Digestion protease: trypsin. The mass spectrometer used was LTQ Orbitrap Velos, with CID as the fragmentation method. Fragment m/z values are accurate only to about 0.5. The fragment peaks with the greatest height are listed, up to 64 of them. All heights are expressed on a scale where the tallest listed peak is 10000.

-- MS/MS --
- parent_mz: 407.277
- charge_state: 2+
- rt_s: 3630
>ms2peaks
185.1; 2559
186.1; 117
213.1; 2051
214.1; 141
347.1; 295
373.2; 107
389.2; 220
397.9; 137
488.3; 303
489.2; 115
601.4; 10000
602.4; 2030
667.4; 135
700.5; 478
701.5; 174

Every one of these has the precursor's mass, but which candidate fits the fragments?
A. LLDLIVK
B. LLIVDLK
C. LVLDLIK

Candidate C. The number of matched b and y ions is 2 for A, 2 for B and 6 for C.

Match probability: 95%
Not ruled out: LVLLVEK (5%)
Labelled peaks under the best match:
* 185.1 = a2
* 213.1 = b2
* 373.2 = y3
* 488.3 = y4
* 489.2 = y4 M+1
* 601.4 = y5
* 602.4 = y5 M+1
* 667.4 = b6
* 700.5 = y6
* 701.5 = y6 M+1